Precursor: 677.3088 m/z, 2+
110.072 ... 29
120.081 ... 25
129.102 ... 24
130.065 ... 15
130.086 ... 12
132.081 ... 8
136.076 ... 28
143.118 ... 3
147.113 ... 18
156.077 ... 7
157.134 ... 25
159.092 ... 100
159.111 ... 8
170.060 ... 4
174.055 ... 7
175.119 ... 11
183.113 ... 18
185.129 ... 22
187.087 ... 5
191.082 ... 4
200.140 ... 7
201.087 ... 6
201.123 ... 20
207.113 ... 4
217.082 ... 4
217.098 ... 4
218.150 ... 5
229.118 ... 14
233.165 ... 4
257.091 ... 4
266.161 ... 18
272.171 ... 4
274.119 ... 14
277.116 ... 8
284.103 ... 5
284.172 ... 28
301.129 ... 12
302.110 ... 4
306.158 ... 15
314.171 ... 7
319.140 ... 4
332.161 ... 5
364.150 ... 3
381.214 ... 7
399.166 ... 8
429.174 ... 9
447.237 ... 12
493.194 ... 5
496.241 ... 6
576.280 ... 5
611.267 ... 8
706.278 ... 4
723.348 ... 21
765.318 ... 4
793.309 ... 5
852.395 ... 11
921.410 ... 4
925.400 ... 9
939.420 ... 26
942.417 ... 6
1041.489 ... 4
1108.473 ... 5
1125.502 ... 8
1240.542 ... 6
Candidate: LDWSEFEYHK
Chance of being right: 0.99
Modifications: none; Elemental formula: C64H84N14O19; Monoisotopic mass: 1352.6037 Da; Mass error: -0.5 ppm; Explained intensity: 62%; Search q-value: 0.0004; Order taken from the database: none
Peak annotations: 110.072 = imm H, 120.081 = imm F, 129.102 = y1-H2O+, 130.086 = y1-NH3+, 136.076 = imm Y, 147.113 = y1+, 159.092 = imm W, 201.123 = a2+, 217.082 = int SE, 229.118 = b2+, 266.161 = y2-H2O+, 274.119 = int WS, 277.116 = int EF, 284.172 = y2+, 301.129 = int YH, 364.150 = int SEF, 447.237 = y3+, 493.194 = int SEFE, 576.280 = y4+, 723.348 = y5+, 852.395 = y6+, 921.410 = y7-H2O+, 939.420 = y7+, 1108.473 = y8-NH3+, 1125.502 = y8+, 1240.542 = y9+

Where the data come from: The study covers Spodoptera frugiperda and Trichoplusia ni. Sample conditions: strain: Sf21; material: cells; extract: tryptic peptides, high pH reversed-phase prefractionated; method: MaxQuant Andromeda peak list, HCD FTMS. Cleaved with trypsin. Processing: isotope clusters collapsed and converted to charge 1; other peaks left as measured.